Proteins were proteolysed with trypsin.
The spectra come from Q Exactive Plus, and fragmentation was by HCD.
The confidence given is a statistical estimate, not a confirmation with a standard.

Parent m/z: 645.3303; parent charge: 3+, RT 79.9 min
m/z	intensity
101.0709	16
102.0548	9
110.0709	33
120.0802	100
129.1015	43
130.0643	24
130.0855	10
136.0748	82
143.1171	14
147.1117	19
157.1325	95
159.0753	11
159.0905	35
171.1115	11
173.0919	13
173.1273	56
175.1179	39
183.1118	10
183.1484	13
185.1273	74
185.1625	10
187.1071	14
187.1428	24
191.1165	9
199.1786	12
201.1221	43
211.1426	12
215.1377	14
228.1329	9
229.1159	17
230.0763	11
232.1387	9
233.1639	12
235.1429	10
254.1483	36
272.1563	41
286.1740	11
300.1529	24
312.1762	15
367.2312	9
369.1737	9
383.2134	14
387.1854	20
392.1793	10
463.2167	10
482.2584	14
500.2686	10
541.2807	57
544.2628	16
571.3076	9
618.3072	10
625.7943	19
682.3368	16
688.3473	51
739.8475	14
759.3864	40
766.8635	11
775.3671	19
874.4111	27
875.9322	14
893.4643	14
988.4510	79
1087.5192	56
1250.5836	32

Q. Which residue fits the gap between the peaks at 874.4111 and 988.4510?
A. gap=114.0399; residue=asparagine (N); residue mass=114.0429

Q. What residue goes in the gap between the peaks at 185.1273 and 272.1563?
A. The gap is 87.0290, which matches serine (S), residue mass 87.0320.

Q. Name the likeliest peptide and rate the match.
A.
- LASLADLYVNDAFGTAHR	high

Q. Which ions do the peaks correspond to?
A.
110.0709,immonium H
120.0802,immonium F
136.0748,immonium Y
157.1325,a2
159.0753,internal AS
173.0919,internal TA
173.1273,internal SL-CO
175.1179,y1
183.1118,internal SL-H2O
185.1273,b2
201.1221,internal SL
229.1159,internal DL
230.0763,internal ND
254.1483,b3-H2O
272.1563,b3
300.1529,internal LAD
312.1762,y2
367.2312,b4-H2O
383.2134,y3
387.1854,internal SLAD
392.1793,internal DLY
463.2167,internal ADLY
541.2807,y5
544.2628,y10 2+
571.3076,b6
625.7943,y11 2+
682.3368,y12 2+
688.3473,y6
739.8475,y13 2+
759.3864,y7
775.3671,y14 2+
874.4111,y8
988.4510,y9
1087.5192,y10
1250.5836,y11